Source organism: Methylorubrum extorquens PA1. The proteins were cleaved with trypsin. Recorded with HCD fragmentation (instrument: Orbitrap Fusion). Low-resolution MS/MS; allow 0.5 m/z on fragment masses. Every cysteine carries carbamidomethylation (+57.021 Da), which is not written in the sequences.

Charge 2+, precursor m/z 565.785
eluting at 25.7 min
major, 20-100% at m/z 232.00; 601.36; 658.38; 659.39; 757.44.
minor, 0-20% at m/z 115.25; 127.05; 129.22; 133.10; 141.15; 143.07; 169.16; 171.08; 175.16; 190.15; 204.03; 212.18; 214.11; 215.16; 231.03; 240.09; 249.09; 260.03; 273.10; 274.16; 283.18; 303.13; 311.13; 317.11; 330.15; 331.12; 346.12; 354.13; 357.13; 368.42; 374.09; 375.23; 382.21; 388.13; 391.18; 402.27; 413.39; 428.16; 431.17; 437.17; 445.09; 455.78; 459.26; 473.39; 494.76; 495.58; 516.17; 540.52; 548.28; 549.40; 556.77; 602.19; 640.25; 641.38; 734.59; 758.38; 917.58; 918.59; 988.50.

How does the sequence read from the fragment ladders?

Neutral precursor mass: 1129.555 Da, from m/z 565.785 at charge 2+.

In the y series, reading runs from the C-terminus and begins at water plus a proton (19.018):
y1 175.16: +156.14 = R
y2 274.16: +99.00 = V
y3 375.23: +101.07 = T
y5 601.36: +226.13 = maybe E + P, or L/I + L/I; order not shown
y6 658.38: +57.02 = G
y7 757.44: +99.06 = V
y8 917.58: +160.14 = C(+57.02)
y9 988.50: +70.92 = A
From the final y ion to the whole peptide (MH+): 142.06 = maybe A + A

b fragments, read from the N-terminus, starting with one proton (1.007):
b2 143.07: +142.06 = maybe A + A
b3 214.11: +71.04 = A
b4 374.09: +159.98 = C(+57.02)

From these steps alone: <gap 142.06>ACVG<gap 226.13>TVR.

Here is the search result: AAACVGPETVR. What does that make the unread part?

142.06 Da is AA, whose residues add up to 142.074.
226.13 Da is PE, whose residues add up to 226.095.
Total: 1129.555 Da calculated, 1129.555 Da from the precursor.

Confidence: 0.99
Identified fragments:
115.25 a2
143.07 b2
175.16 y1
214.11 b3
274.16 y2
374.09 b4
375.23 y3
459.26 y8^2
494.76 y9^2
556.77 prec-H2O^2
601.36 y5
602.19 y5 13C
658.38 y6
659.39 y6 13C
757.44 y7
758.38 y7 13C
917.58 y8
918.59 y8 13C
988.50 y9